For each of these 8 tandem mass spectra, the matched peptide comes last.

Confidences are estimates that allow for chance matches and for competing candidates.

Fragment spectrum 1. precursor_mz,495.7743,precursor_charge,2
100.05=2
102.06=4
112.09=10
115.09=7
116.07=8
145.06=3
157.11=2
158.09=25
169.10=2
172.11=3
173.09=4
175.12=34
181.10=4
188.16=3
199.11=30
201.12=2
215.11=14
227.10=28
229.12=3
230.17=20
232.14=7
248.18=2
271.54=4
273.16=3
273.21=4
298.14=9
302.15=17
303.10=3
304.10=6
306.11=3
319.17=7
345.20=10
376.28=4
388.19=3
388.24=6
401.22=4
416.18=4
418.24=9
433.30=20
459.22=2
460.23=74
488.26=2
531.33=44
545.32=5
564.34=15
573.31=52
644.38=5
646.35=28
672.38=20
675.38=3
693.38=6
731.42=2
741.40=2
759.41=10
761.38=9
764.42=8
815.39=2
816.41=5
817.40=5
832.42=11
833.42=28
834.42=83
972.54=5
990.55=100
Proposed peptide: (tmt)-DDIVSGR, fairly confident
Interpreted peaks:
100.05=2 <unassigned>
102.06=4 <unassigned>
112.09=10 <Imm-R-NH3>
115.09=7 <unassigned>
116.07=8 <unassigned>
145.06=3 <internal SG>
157.11=2 <y1-H2O>
158.09=25 <y1-NH3>
169.10=2 <unassigned>
172.11=3 <unassigned>
173.09=4 <unassigned>
175.12=34 <y1>
181.10=4 <unassigned>
188.16=3 <unassigned>
199.11=30 <unassigned>
201.12=2 <internal DI-CO>
215.11=14 <y2-NH3>
227.10=28 <unassigned>
229.12=3 <internal DI>
230.17=20 <intact tag>
232.14=7 <y2>
248.18=2 <unassigned>
271.54=4 <unassigned>
273.16=3 <unassigned>
273.21=4 <unassigned>
298.14=9 <unassigned>
302.15=17 <y3-NH3>
303.10=3 <unassigned>
304.10=6 <unassigned>
306.11=3 <unassigned>
319.17=7 <y3>
345.20=10 <b1>
376.28=4 <unassigned>
388.19=3 <unassigned>
388.24=6 <unassigned>
401.22=4 <y4-NH3>
416.18=4 <unassigned>
418.24=9 <y4>
433.30=20 <unassigned>
459.22=2 <unassigned>
460.23=74 <b2>
488.26=2 <unassigned>
531.33=44 <y5>
545.32=5 <a3>
564.34=15 <unassigned>
573.31=52 <b3>
644.38=5 <a4>
646.35=28 <y6>
672.38=20 <b4>
675.38=3 <unassigned>
693.38=6 <unassigned>
731.42=2 <a5>
741.40=2 <b5-H2O>
759.41=10 <b5>
761.38=9 <unassigned>
764.42=8 <unassigned>
815.39=2 <unassigned>
816.41=5 <unassigned>
817.40=5 <unassigned>
832.42=11 <unassigned>
833.42=28 <unassigned>
834.42=83 <unassigned>
972.54=5 <unassigned>
990.55=100 <p>

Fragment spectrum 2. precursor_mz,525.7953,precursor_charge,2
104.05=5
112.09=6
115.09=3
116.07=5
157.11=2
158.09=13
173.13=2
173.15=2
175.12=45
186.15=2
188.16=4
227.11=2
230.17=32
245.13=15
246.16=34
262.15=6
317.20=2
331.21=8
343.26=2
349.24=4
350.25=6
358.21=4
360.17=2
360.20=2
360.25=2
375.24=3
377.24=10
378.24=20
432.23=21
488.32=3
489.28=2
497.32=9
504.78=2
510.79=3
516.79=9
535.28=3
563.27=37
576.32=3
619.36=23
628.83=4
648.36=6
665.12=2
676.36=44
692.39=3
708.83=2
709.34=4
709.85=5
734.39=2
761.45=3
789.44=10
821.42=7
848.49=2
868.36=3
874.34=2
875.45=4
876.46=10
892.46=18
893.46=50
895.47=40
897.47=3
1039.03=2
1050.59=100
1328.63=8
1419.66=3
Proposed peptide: (tmt)-SDMLLSR, fairly confident
Interpreted peaks:
104.05=5 <Imm-M>
112.09=6 <Imm-R-NH3>
115.09=3 <unassigned>
116.07=5 <unassigned>
157.11=2 <y1-H2O>
158.09=13 <y1-NH3>
173.13=2 <unassigned>
173.15=2 <unassigned>
175.12=45 <y1>
186.15=2 <unassigned>
188.16=4 <unassigned>
227.11=2 <unassigned>
230.17=32 <intact tag>
245.13=15 <y2-NH3>
246.16=34 <unassigned>
262.15=6 <y2>
317.20=2 <b1>
331.21=8 <unassigned>
343.26=2 <unassigned>
349.24=4 <unassigned>
350.25=6 <unassigned>
358.21=4 <y3-NH3>
360.17=2 <unassigned>
360.20=2 <unassigned>
360.25=2 <unassigned>
375.24=3 <y3>
377.24=10 <unassigned>
378.24=20 <unassigned>
432.23=21 <b2>
488.32=3 <y4>
489.28=2 <unassigned>
497.32=9 <unassigned>
504.78=2 <unassigned>
510.79=3 <unassigned>
516.79=9 <p-H2O++>
535.28=3 <a3>
563.27=37 <b3>
576.32=3 <unassigned>
619.36=23 <y5>
628.83=4 <unassigned>
648.36=6 <a4>
665.12=2 <unassigned>
676.36=44 <b4>
692.39=3 <unassigned>
708.83=2 <unassigned>
709.34=4 <unassigned>
709.85=5 <unassigned>
734.39=2 <y6>
761.45=3 <a5>
789.44=10 <b5>
821.42=7 <unassigned>
848.49=2 <unassigned>
868.36=3 <unassigned>
874.34=2 <unassigned>
875.45=4 <unassigned>
876.46=10 <b6>
892.46=18 <unassigned>
893.46=50 <unassigned>
895.47=40 <unassigned>
897.47=3 <unassigned>
1039.03=2 <unassigned>
1050.59=100 <p>
1328.63=8 <unassigned>
1419.66=3 <unassigned>

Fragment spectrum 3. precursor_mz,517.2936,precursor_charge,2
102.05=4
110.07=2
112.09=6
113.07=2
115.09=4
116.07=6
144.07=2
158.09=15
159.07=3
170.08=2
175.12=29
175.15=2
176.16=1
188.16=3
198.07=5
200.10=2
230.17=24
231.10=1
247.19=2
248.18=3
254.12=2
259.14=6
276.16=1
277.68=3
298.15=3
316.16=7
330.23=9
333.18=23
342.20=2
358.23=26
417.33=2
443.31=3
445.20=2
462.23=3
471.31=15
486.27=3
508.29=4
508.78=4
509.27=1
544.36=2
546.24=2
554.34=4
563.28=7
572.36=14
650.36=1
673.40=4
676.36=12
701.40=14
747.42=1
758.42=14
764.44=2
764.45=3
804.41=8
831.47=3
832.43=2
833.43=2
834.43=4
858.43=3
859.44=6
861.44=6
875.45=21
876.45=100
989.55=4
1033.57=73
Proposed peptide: (tmt)-QLTEGTR, fairly confident
Interpreted peaks:
102.05=4 <Imm-E>
110.07=2 <unassigned>
112.09=6 <Imm-R-NH3>
113.07=2 <unassigned>
115.09=4 <unassigned>
116.07=6 <unassigned>
144.07=2 <unassigned>
158.09=15 <y1-NH3>
159.07=3 <unassigned>
170.08=2 <unassigned>
175.12=29 <y1>
175.15=2 <unassigned>
176.16=1 <unassigned>
188.16=3 <unassigned>
198.07=5 <unassigned>
200.10=2 <unassigned>
230.17=24 <intact tag>
231.10=1 <unassigned>
247.19=2 <unassigned>
248.18=3 <unassigned>
254.12=2 <unassigned>
259.14=6 <y2-NH3>
276.16=1 <y2>
277.68=3 <unassigned>
298.15=3 <unassigned>
316.16=7 <y3-NH3>
330.23=9 <a1>
333.18=23 <y3>
342.20=2 <unassigned>
358.23=26 <b1>
417.33=2 <unassigned>
443.31=3 <a2>
445.20=2 <y4-NH3>
462.23=3 <y4>
471.31=15 <b2>
486.27=3 <unassigned>
508.29=4 <p-H2O++>
508.78=4 <p-NH3++>
509.27=1 <unassigned>
544.36=2 <a3>
546.24=2 <y5-NH3>
554.34=4 <b3-H2O>
563.28=7 <y5>
572.36=14 <b3>
650.36=1 <unassigned>
673.40=4 <a4>
676.36=12 <y6>
701.40=14 <b4>
747.42=1 <unassigned>
758.42=14 <b5>
764.44=2 <unassigned>
764.45=3 <unassigned>
804.41=8 <unassigned>
831.47=3 <unassigned>
832.43=2 <unassigned>
833.43=2 <unassigned>
834.43=4 <unassigned>
858.43=3 <unassigned>
859.44=6 <unassigned>
861.44=6 <unassigned>
875.45=21 <unassigned>
876.45=100 <unassigned>
989.55=4 <unassigned>
1033.57=73 <p>

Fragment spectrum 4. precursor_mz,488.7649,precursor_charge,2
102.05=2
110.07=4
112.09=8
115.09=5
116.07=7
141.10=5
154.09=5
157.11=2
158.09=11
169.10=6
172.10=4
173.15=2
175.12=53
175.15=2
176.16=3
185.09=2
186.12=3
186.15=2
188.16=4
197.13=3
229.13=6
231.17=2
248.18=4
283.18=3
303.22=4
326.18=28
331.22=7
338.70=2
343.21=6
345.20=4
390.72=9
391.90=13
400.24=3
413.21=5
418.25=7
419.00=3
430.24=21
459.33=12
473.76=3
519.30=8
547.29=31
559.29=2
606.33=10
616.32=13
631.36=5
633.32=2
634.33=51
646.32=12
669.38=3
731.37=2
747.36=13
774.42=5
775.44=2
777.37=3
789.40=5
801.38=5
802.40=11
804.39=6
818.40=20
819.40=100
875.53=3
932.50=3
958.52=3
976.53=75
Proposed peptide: (tmt)-TSESPAR, fairly confident
Interpreted peaks:
102.05=2 <Imm-E>
110.07=4 <unassigned>
112.09=8 <Imm-R-NH3>
115.09=5 <unassigned>
116.07=7 <unassigned>
141.10=5 <internal PA-CO>
154.09=5 <unassigned>
157.11=2 <y1-H2O>
158.09=11 <y1-NH3>
169.10=6 <internal PA>
172.10=4 <unassigned>
173.15=2 <unassigned>
175.12=53 <y1>
175.15=2 <unassigned>
176.16=3 <unassigned>
185.09=2 <internal SP>
186.12=3 <unassigned>
186.15=2 <unassigned>
188.16=4 <unassigned>
197.13=3 <unassigned>
229.13=6 <y2-NH3>
231.17=2 <unassigned>
248.18=4 <unassigned>
283.18=3 <unassigned>
303.22=4 <a1>
326.18=28 <y3-NH3>
331.22=7 <b1>
338.70=2 <unassigned>
343.21=6 <y3>
345.20=4 <unassigned>
390.72=9 <unassigned>
391.90=13 <unassigned>
400.24=3 <b2-H2O>
413.21=5 <y4-NH3>
418.25=7 <b2>
419.00=3 <unassigned>
430.24=21 <y4>
459.33=12 <unassigned>
473.76=3 <unassigned>
519.30=8 <a3>
547.29=31 <b3>
559.29=2 <y5>
606.33=10 <a4>
616.32=13 <b4-H2O>
631.36=5 <unassigned>
633.32=2 <unassigned>
634.33=51 <b4>
646.32=12 <y6>
669.38=3 <unassigned>
731.37=2 <b5>
747.36=13 <unassigned>
774.42=5 <unassigned>
775.44=2 <unassigned>
777.37=3 <unassigned>
789.40=5 <unassigned>
801.38=5 <unassigned>
802.40=11 <unassigned>
804.39=6 <unassigned>
818.40=20 <unassigned>
819.40=100 <unassigned>
875.53=3 <unassigned>
932.50=3 <unassigned>
958.52=3 <unassigned>
976.53=75 <p>

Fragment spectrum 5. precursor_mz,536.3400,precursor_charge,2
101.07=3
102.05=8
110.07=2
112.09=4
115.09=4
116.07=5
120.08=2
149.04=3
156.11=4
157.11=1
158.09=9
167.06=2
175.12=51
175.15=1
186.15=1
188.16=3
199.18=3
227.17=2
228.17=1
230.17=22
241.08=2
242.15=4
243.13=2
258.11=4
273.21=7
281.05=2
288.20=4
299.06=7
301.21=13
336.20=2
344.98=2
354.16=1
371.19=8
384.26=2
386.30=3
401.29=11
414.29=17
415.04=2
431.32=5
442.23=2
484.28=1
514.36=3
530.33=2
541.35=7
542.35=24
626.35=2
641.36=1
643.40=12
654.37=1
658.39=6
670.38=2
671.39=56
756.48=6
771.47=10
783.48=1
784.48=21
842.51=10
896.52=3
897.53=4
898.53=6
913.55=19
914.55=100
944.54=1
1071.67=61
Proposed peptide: (tmt)-ALQELLR, fairly confident
Interpreted peaks:
101.07=3 <Imm-Q>
102.05=8 <Imm-E>
110.07=2 <unassigned>
112.09=4 <Imm-R-NH3>
115.09=4 <unassigned>
116.07=5 <unassigned>
120.08=2 <unassigned>
149.04=3 <unassigned>
156.11=4 <unassigned>
157.11=1 <y1-H2O>
158.09=9 <y1-NH3>
167.06=2 <unassigned>
175.12=51 <y1>
175.15=1 <unassigned>
186.15=1 <unassigned>
188.16=3 <unassigned>
199.18=3 <internal LL-CO>
227.17=2 <internal LL>
228.17=1 <unassigned>
230.17=22 <intact tag>
241.08=2 <unassigned>
242.15=4 <internal LQ>
243.13=2 <internal EL>
258.11=4 <internal QE>
273.21=7 <a1>
281.05=2 <unassigned>
288.20=4 <y2>
299.06=7 <unassigned>
301.21=13 <b1>
336.20=2 <unassigned>
344.98=2 <unassigned>
354.16=1 <unassigned>
371.19=8 <internal LQE>
384.26=2 <y3-NH3>
386.30=3 <a2>
401.29=11 <y3>
414.29=17 <b2>
415.04=2 <unassigned>
431.32=5 <unassigned>
442.23=2 <unassigned>
484.28=1 <unassigned>
514.36=3 <a3>
530.33=2 <y4>
541.35=7 <unassigned>
542.35=24 <b3>
626.35=2 <unassigned>
641.36=1 <y5-NH3>
643.40=12 <a4>
654.37=1 <b4-NH3>
658.39=6 <y5>
670.38=2 <unassigned>
671.39=56 <b4>
756.48=6 <a5>
771.47=10 <y6>
783.48=1 <unassigned>
784.48=21 <b5>
842.51=10 <unassigned>
896.52=3 <unassigned>
897.53=4 <unassigned>
898.53=6 <unassigned>
913.55=19 <unassigned>
914.55=100 <unassigned>
944.54=1 <unassigned>
1071.67=61 <p>

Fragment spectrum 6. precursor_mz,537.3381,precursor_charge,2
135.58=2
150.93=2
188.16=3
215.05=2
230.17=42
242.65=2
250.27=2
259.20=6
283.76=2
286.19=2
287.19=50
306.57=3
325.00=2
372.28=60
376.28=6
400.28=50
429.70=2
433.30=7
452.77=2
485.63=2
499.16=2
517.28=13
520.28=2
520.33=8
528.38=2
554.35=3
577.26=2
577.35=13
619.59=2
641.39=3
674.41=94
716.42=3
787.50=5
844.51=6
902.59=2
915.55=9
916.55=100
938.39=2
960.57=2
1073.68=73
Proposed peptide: (tmt)-GLPGSGK(tmt), fairly confident
Interpreted peaks:
135.58=2 <unassigned>
150.93=2 <unassigned>
188.16=3 <unassigned>
215.05=2 <unassigned>
230.17=42 <intact tag>
242.65=2 <unassigned>
250.27=2 <unassigned>
259.20=6 <a1>
283.76=2 <unassigned>
286.19=2 <unassigned>
287.19=50 <b1>
306.57=3 <unassigned>
325.00=2 <unassigned>
372.28=60 <a2>
376.28=6 <y1>
400.28=50 <b2>
429.70=2 <unassigned>
433.30=7 <y2>
452.77=2 <unassigned>
485.63=2 <unassigned>
499.16=2 <unassigned>
517.28=13 <unassigned>
520.28=2 <unassigned>
520.33=8 <y3>
528.38=2 <unassigned>
554.35=3 <b4>
577.26=2 <unassigned>
577.35=13 <y4>
619.59=2 <unassigned>
641.39=3 <b5>
674.41=94 <y5>
716.42=3 <unassigned>
787.50=5 <unassigned>
844.51=6 <unassigned>
902.59=2 <unassigned>
915.55=9 <unassigned>
916.55=100 <unassigned>
938.39=2 <unassigned>
960.57=2 <unassigned>
1073.68=73 <p>

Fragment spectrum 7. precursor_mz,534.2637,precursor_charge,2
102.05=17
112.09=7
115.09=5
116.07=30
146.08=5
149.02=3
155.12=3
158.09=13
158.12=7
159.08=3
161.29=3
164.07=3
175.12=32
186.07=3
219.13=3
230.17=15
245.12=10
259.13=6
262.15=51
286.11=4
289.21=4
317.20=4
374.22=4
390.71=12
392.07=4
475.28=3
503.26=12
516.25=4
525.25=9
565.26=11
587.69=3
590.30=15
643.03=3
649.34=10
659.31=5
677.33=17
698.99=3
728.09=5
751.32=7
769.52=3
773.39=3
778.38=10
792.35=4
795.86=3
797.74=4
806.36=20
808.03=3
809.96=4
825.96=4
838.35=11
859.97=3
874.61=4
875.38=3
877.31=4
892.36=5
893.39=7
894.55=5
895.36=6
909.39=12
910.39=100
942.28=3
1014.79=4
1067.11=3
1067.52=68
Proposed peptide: (tmt)-SGESSESR, fairly confident
Interpreted peaks:
102.05=17 <Imm-E>
112.09=7 <Imm-R-NH3>
115.09=5 <unassigned>
116.07=30 <unassigned>
146.08=5 <unassigned>
149.02=3 <unassigned>
155.12=3 <unassigned>
158.09=13 <y1-NH3>
158.12=7 <unassigned>
159.08=3 <unassigned>
161.29=3 <unassigned>
164.07=3 <unassigned>
175.12=32 <y1>
186.07=3 <unassigned>
219.13=3 <unassigned>
230.17=15 <intact tag>
245.12=10 <y2-NH3>
259.13=6 <unassigned>
262.15=51 <y2>
286.11=4 <unassigned>
289.21=4 <a1>
317.20=4 <b1>
374.22=4 <b2>
390.71=12 <unassigned>
392.07=4 <unassigned>
475.28=3 <unassigned>
503.26=12 <b3>
516.25=4 <unassigned>
525.25=9 <p-H2O++>
565.26=11 <y5>
587.69=3 <unassigned>
590.30=15 <b4>
643.03=3 <unassigned>
649.34=10 <a5>
659.31=5 <b5-H2O>
677.33=17 <b5>
698.99=3 <unassigned>
728.09=5 <unassigned>
751.32=7 <y7>
769.52=3 <unassigned>
773.39=3 <unassigned>
778.38=10 <a6>
792.35=4 <unassigned>
795.86=3 <unassigned>
797.74=4 <unassigned>
806.36=20 <b6>
808.03=3 <unassigned>
809.96=4 <unassigned>
825.96=4 <unassigned>
838.35=11 <unassigned>
859.97=3 <unassigned>
874.61=4 <unassigned>
875.38=3 <unassigned>
877.31=4 <unassigned>
892.36=5 <unassigned>
893.39=7 <unassigned>
894.55=5 <unassigned>
895.36=6 <unassigned>
909.39=12 <unassigned>
910.39=100 <unassigned>
942.28=3 <unassigned>
1014.79=4 <unassigned>
1067.11=3 <unassigned>
1067.52=68 <p>

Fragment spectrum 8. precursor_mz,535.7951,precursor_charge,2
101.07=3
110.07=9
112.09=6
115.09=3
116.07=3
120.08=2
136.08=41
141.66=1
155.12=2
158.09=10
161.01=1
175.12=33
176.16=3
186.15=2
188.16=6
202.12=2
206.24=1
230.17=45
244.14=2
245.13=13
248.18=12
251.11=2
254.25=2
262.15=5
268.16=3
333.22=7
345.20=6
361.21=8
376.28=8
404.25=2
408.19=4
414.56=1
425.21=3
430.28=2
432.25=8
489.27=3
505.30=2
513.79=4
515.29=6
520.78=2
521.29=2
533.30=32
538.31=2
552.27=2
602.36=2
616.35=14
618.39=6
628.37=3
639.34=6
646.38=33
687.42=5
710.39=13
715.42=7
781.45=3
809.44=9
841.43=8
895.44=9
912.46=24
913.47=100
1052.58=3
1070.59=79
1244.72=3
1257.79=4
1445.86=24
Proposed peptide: (tmt)-MATLYSR, fairly confident
Interpreted peaks:
101.07=3 <unassigned>
110.07=9 <unassigned>
112.09=6 <Imm-R-NH3>
115.09=3 <unassigned>
116.07=3 <unassigned>
120.08=2 <unassigned>
136.08=41 <Imm-Y>
141.66=1 <unassigned>
155.12=2 <unassigned>
158.09=10 <y1-NH3>
161.01=1 <unassigned>
175.12=33 <y1>
176.16=3 <unassigned>
186.15=2 <unassigned>
188.16=6 <unassigned>
202.12=2 <unassigned>
206.24=1 <unassigned>
230.17=45 <intact tag>
244.14=2 <y2-H2O>
245.13=13 <y2-NH3>
248.18=12 <unassigned>
251.11=2 <unassigned>
254.25=2 <unassigned>
262.15=5 <y2>
268.16=3 <unassigned>
333.22=7 <a1>
345.20=6 <unassigned>
361.21=8 <b1>
376.28=8 <unassigned>
404.25=2 <a2>
408.19=4 <y3-NH3>
414.56=1 <unassigned>
425.21=3 <y3>
430.28=2 <unassigned>
432.25=8 <b2>
489.27=3 <unassigned>
505.30=2 <a3>
513.79=4 <unassigned>
515.29=6 <b3-H2O>
520.78=2 <unassigned>
521.29=2 <unassigned>
533.30=32 <b3>
538.31=2 <y4>
552.27=2 <unassigned>
602.36=2 <unassigned>
616.35=14 <unassigned>
618.39=6 <a4>
628.37=3 <b4-H2O>
639.34=6 <y5>
646.38=33 <b4>
687.42=5 <unassigned>
710.39=13 <y6>
715.42=7 <unassigned>
781.45=3 <a5>
809.44=9 <b5>
841.43=8 <unassigned>
895.44=9 <unassigned>
912.46=24 <unassigned>
913.47=100 <unassigned>
1052.58=3 <unassigned>
1070.59=79 <p>
1244.72=3 <unassigned>
1257.79=4 <unassigned>
1445.86=24 <unassigned>

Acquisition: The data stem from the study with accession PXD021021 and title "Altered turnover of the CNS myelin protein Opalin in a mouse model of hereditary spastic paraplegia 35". organism=Mus musculus. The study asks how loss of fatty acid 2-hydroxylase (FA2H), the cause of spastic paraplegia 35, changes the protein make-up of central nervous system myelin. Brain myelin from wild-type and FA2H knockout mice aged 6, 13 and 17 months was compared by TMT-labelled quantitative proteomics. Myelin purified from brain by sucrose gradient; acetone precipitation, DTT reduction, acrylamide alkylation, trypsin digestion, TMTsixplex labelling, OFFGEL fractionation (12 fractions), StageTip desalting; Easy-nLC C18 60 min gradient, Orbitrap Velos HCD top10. Recorded for this sample: material: brain myelin; mixed conditions: wild type and FA2H knockout at 6, 13 and 17 months. Proteolysis was carried out with trypsin. Instrument for these spectra: LTQ Orbitrap Velos. Where isotope peaks gave a fragment's charge, it was converted to its singly charged m/z.